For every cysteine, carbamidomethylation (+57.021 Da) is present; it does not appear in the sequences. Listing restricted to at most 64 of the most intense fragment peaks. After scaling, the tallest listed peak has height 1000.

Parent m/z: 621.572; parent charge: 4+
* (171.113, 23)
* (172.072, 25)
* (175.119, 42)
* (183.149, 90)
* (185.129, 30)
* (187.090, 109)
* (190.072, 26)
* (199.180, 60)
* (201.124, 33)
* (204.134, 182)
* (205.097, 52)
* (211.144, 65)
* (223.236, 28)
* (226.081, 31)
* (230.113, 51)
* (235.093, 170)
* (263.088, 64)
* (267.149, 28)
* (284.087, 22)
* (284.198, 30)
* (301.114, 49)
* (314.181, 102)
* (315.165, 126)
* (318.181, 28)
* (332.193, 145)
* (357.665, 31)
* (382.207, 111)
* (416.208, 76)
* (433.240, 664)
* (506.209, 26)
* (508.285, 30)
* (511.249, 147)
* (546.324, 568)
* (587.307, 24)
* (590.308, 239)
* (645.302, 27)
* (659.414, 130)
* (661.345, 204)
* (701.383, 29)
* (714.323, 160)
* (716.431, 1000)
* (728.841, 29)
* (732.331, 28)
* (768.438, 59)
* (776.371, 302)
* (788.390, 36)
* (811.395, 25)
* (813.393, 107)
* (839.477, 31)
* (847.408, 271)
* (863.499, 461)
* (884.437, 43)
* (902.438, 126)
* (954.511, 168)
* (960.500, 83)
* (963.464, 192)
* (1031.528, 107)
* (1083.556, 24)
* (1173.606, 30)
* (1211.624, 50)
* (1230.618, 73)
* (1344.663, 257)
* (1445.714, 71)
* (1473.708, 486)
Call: MMKDKSIEPLGNEFFGLITQGK
Posterior probability: 0.99
Modified residues: none | Molecular formula: C111H179N27O33S2 | Monoisotopic mass: 2482.2600 Da | Source protein: DUF1428 domain-containing protein (NVIE_014490, A0A060HK66) | Organism: Nitrososphaera viennensis | Stretches of unproven order: K3-D4, K5-E8, P9-L10, G21-K22
Identified fragments: 171.113 = internal LG, 172.072 = internal GN, 183.149 = internal PL-CO, 187.090 = b3-H2O(2+), 201.124 = internal SI, 204.134 = y2, 205.097 = internal FG, 211.144 = internal PL, 230.113 = internal TQ, 235.093 = a2, 263.088 = b2, 284.198 = internal GLI, 301.114 = internal GNE, 314.181 = y3-H2O, 315.165 = y3-NH3, 318.181 = internal FGL, 332.193 = y3, 382.207 = internal PLGN, 416.208 = y4-NH3, 433.240 = y4, 506.209 = b4, 511.249 = internal PLGNE, 546.324 = y5, 587.307 = b10(2+), 659.414 = y6, 716.431 = y7, 728.841 = b13-NH3(2+), 863.499 = y8, 884.437 = b15(2+), 963.464 = b8, 1173.606 = b10, 1230.618 = b11, 1344.663 = b12, 1445.714 = a13, 1473.708 = b13

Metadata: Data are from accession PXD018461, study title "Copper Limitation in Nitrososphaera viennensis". The sample was taken from Nitrososphaera viennensis EN76. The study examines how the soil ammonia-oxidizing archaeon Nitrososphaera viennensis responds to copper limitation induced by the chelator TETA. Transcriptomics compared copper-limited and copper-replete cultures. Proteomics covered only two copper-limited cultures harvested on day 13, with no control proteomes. Sample conditions: strain: EN76; material: cells; treatment: copper limitation (TETA chelator); time: 13 days; extract: TRIzol protein extract. The proteins were cleaved with trypsin. Mass spectrometer used: Q Exactive Plus. Multiply charged fragments may be listed at their singly charged m/z, since the data were charge-deconvoluted.